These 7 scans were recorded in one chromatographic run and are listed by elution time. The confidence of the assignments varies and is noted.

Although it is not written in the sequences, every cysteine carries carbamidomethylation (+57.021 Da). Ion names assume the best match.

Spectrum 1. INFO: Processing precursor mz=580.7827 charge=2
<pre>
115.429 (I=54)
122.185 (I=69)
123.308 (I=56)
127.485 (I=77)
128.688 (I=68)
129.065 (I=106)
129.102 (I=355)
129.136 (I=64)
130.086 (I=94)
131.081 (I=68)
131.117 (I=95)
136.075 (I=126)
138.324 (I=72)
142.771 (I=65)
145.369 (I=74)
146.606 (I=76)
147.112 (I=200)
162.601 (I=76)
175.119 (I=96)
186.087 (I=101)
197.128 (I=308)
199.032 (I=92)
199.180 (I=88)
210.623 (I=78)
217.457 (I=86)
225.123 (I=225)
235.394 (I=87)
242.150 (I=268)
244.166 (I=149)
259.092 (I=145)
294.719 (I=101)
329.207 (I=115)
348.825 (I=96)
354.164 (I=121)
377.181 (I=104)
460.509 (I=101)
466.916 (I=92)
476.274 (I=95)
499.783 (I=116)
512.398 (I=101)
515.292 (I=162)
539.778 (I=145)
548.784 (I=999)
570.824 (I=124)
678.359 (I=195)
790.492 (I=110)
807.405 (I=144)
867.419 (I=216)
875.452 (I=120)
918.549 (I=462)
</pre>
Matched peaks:
ion	m/z
y1-H2O	129.102
y1-NH3	130.086
y1	147.112
a2	197.128
b2	225.123
b3	354.164
y4-CH4SO	515.292
precursor-CH4SO++	548.784
y5	678.359
y6	807.405
b7	867.419
Peptide call: (pyro)-QLEEVREM(ox)K
Match confidence: almost certain
Bonds covered: 5 of 8
Protein: ATPase AAA-2 domain protein (Fjoh_2583, A5FGR7)
Measured neutral mass: 1159.551 Da
Order taken from the database: Q1-L2, V5-E7

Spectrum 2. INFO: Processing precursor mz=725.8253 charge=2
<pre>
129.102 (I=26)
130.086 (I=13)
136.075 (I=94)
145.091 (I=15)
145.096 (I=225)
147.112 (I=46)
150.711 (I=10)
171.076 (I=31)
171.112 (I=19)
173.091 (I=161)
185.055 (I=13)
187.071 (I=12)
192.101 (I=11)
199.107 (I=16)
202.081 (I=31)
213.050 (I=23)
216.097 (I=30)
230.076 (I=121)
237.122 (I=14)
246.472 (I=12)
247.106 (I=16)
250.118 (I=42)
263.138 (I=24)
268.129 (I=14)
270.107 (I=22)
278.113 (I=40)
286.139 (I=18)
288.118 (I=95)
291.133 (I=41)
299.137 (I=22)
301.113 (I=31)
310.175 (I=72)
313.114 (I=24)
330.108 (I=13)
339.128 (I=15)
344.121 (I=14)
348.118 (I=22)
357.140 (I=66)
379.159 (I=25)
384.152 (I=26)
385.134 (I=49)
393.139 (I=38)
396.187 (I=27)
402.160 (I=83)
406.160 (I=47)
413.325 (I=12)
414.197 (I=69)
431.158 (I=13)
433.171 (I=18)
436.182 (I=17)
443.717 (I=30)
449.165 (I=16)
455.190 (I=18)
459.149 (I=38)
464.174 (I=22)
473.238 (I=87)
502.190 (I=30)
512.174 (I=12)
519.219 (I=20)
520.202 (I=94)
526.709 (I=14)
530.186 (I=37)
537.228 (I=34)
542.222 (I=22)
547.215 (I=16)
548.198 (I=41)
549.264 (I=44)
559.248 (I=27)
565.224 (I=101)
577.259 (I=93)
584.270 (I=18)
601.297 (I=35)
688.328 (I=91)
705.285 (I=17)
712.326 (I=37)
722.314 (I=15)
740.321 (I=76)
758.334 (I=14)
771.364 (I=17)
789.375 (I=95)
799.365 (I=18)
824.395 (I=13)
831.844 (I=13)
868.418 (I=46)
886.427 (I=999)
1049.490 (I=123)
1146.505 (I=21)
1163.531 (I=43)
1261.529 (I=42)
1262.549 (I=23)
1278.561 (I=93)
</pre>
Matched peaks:
ion	m/z
y1-H2O	129.102
y1-NH3	130.086
immonium Y	136.075
a2	145.096
y1	147.112
int PT-CO	171.112
b2	173.091
int AD	187.071
int PT	199.107
int DN-CO	202.081
int SQ	216.097
int DN	230.076
int NY-CO	250.118
int PTS-H2O	268.129
b3-H2O	270.107
int NY	278.113
int PTS	286.139
b3	288.118
int ADN	301.113
y2	310.175
int SQY	379.159
b4-H2O	384.152
b4-NH3	385.134
int DNY	393.139
b4	402.160
int PTSQ	414.197
y7++	443.717
int QYY	455.190
int ADNY	464.174
y3	473.238
a5	537.228
int SQYY	542.222
b5-H2O	547.215
b5-NH3	548.198
b5	565.224
int PTSQY	577.259
y4-NH3	584.270
y4	601.297
y5	688.328
int PTSQYY	740.321
y6-H2O	771.364
y6	789.375
y7-H2O	868.418
y7	886.427
y8	1049.490
y9-NH3	1146.505
y9	1163.531
y10-NH3	1261.529
y10	1278.561
Peptide call: TADNYPTSQYYK
Match confidence: almost certain
Bonds covered: 10 of 11
Protein: Helicase HerA-like C-terminal domain-containing protein (Fjoh_0494, A5FMP5)
Measured neutral mass: 1449.636 Da
Order taken from the database: T1-A2

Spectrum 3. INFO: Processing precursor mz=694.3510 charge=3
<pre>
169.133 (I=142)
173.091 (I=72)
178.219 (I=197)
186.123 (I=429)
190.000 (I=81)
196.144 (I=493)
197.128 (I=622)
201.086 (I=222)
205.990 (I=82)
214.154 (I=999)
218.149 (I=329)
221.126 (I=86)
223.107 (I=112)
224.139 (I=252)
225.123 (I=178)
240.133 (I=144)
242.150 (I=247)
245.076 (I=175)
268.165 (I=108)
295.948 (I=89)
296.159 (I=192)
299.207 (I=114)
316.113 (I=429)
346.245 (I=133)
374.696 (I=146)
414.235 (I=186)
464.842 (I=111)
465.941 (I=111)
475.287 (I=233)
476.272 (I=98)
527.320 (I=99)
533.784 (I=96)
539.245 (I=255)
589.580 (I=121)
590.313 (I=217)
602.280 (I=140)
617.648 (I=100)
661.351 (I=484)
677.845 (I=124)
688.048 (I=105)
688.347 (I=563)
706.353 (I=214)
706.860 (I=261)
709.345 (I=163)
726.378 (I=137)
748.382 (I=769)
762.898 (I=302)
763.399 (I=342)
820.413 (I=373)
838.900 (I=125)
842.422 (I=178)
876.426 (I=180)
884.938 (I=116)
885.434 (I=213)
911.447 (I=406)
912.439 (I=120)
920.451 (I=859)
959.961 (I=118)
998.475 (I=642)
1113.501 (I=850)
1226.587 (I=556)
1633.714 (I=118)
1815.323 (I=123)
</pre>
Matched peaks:
ion	m/z
int AE-CO	173.091
int GK	186.123
int AE	201.086
a2	214.154
y2	218.149
b2-H2O	224.139
b2-NH3	225.123
b2	242.150
int ED	245.076
b3-NH3	296.159
int LGK	299.207
int AED	316.113
y3	346.245
y7++	374.696
int DLGK	414.235
y4	475.287
b5-H2O	539.245
y5	590.313
y6	661.351
y12++	677.845
precursor-H2O+++	688.347
y13++	706.353
y13++ isotope	706.860
b7-H2O	709.345
y7	748.382
y14++	762.898
y14++ isotope	763.399
y15++	820.413
y16-NH3++	876.426
y16++	884.938
y16++ isotope	885.434
y8	911.447
y17++	920.451
y9	998.475
y10	1113.501
y11	1226.587
Peptide call: QIAEDLGKLDSYSADEKAK
Match confidence: almost certain
Bonds covered: 16 of 18
Protein: Arginine--tRNA ligase (argS, A5FND6)
Measured neutral mass: 2080.031 Da
Order taken from the database: Q1-I2, A18-K19

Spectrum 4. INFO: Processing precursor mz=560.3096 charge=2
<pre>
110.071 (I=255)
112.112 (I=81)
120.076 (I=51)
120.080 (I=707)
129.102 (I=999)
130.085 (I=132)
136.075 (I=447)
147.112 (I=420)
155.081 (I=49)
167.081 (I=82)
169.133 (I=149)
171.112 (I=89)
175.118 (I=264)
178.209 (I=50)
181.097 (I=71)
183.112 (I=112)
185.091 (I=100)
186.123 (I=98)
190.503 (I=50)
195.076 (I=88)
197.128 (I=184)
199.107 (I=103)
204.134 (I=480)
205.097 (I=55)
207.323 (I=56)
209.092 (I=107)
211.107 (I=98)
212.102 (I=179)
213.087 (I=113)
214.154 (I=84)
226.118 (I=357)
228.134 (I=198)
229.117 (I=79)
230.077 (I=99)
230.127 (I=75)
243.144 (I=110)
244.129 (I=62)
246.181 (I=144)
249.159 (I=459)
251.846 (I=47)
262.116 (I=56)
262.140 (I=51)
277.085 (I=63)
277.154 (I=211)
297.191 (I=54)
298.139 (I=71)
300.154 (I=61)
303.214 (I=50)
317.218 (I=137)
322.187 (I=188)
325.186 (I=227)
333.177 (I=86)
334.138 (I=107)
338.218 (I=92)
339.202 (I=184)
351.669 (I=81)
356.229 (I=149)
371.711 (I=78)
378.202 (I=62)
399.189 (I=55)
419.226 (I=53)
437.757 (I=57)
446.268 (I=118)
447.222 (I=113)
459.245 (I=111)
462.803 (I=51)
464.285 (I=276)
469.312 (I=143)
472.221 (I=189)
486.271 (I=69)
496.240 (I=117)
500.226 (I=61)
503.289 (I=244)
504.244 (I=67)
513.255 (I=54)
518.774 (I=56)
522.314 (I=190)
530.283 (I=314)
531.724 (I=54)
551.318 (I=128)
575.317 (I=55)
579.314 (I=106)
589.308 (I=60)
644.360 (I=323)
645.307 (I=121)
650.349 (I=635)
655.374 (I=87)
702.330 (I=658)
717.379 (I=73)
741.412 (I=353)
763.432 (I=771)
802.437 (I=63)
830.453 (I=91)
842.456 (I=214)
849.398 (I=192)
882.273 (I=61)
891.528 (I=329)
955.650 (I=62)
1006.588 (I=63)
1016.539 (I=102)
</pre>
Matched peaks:
ion	m/z
immonium F	120.080
y1-H2O	129.102
y1-NH3	130.085
y1	147.112
b2	186.123
y2	204.134
b4	446.268
y4	447.222
y8-NH3++	459.245
b7	802.437
Peptide call: KGIFNLENGK
Match confidence: highly likely
Bonds covered: 6 of 9
Protein: Glycoside hydrolase family 92 (Fjoh_2358, A5FHD9)
Measured neutral mass: 1118.605 Da
Order taken from the database: K1-G2, I3-F4, N5-L6
Probably co-isolated: LNKIADFLGK (2+, m/z 559.83): b2 228.134, y3 317.218, b3 356.229, y4 464.285, b4 469.312, y5 579.314, y6 650.349, b6 655.374, y7 763.432, y8 891.528

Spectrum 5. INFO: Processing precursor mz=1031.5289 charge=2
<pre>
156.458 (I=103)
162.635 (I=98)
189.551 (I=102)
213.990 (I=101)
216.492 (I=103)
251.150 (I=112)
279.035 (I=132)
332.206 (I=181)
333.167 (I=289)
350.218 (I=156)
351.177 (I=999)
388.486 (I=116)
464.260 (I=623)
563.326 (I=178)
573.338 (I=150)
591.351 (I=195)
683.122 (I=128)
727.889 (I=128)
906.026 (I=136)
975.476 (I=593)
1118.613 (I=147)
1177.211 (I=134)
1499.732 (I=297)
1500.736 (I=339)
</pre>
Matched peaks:
ion	m/z
int HI	251.150
b3-H2O	333.167
int VHI	350.218
b3	351.177
b4	464.260
b5	563.326
y5-H2O	573.338
y5	591.351
y9	975.476
y14	1499.732
y14 isotope	1500.736
Peptide call: NVHIVPEQAVPDGDFPTVK
Match confidence: highly likely
Bonds covered: 5 of 18
Protein: Phosphoglucomutase/phosphomannomutase alpha/beta/alpha domain I (Fjoh_0112, A5FNR5)
Measured neutral mass: 2061.043 Da
Order taken from the database: N1-H3, P6-V10, P11-D14, F15-K19

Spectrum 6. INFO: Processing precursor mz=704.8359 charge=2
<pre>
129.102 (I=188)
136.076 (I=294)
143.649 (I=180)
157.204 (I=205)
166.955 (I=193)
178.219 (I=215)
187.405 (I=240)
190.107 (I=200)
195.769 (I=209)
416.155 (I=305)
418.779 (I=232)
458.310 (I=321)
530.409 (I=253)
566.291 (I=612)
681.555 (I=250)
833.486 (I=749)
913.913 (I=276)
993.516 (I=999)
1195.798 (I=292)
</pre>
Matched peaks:
ion	m/z
immonium Y	136.076
b3	416.155
y4	458.310
y7	833.486
y8	993.516
Peptide call: YDHCLFDILGR
Match confidence: highly likely
Bonds covered: 3 of 10
Protein: Formyltetrahydrofolate deformylase (purU, A5FHG8)
Measured neutral mass: 1407.657 Da
Order taken from the database: Y1-H3, L5-D7, I8-R11

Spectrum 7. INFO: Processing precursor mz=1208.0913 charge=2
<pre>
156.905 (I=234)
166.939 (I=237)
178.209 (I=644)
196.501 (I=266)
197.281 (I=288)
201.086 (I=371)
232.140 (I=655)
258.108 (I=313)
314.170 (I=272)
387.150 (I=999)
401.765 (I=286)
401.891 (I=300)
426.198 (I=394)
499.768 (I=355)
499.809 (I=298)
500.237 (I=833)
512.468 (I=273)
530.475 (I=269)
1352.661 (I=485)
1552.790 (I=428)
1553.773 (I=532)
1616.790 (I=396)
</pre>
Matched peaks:
ion	m/z
y2	232.140
b3	258.108
int AEI	314.170
b4	387.150
b5	500.237
y13-CH4SO	1352.661
Peptide call: DAAEIISVSLANGIM(ox)TFTFADGR
Match confidence: about even
Measured neutral mass: 2414.168 Da

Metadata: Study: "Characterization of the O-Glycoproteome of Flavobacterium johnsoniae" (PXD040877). Sampled organism(s): Flavobacterium johnsoniae UW101. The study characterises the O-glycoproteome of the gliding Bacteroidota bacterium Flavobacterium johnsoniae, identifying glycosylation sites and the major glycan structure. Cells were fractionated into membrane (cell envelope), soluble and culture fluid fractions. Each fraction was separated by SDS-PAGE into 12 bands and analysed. Conditions of this sample: strain: UW101; extract: SDS-PAGE gel bands, trypsin digest. Protease for the digest: trypsin. Data acquired on Orbitrap Fusion Lumos.